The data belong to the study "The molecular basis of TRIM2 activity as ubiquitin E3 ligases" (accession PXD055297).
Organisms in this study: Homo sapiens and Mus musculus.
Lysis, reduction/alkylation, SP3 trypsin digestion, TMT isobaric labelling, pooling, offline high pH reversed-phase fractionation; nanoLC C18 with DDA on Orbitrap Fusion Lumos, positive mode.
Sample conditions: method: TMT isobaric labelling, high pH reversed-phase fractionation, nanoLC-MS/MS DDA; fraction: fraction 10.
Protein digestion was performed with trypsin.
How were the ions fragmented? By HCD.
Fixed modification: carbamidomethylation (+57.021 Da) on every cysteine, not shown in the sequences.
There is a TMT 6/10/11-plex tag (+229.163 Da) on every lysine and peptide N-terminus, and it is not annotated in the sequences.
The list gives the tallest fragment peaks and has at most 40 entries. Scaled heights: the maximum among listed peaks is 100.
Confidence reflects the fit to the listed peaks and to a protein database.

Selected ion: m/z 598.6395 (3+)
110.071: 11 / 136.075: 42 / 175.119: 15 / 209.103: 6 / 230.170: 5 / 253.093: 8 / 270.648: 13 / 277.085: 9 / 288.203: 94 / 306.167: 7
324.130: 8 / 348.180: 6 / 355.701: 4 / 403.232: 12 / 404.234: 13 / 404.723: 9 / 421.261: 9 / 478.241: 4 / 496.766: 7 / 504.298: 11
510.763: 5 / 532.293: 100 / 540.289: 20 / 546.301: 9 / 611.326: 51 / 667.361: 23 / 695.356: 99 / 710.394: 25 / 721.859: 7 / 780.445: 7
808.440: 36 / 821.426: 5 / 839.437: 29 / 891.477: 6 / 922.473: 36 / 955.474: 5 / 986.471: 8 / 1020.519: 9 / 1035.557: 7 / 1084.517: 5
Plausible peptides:
1) SSQYLM[Oxidation]EVAHDLR, probability 99%
PTMs: oxidation on M6 | Cleavages seen: 11 of 12 | Protein match: Leucine--tRNA ligase, cytoplasmic (Lars1, Q8BMJ2) | Protein positions: 900-912 | Order not fixed by the main ion series: S1-S2
Annotated peaks: y1 175.12, y2 288.20, y3 403.23, y4 540.29, y4 2+ 270.65, y5 611.33, y5 2+ 306.17, y6 710.39, y6 2+ 355.70, y7 839.44, y8 986.47, b2 404.23, b3 532.29, b4 695.36, b5 808.44, b6 955.47, b7 1084.52, y7-H2O 821.43, y8-CH4SO 922.47, y9-CH4SO 1035.56, b6-CH4SO 891.48, b7-CH4SO 1020.52, a3 504.30, a4 667.36, a5 780.45, internal AH 209.10, internal HD 253.09, internal M[Oxidation]E 277.09, internal AHD 324.13, immonium H 110.07, immonium Y 136.08, intact tag 230.17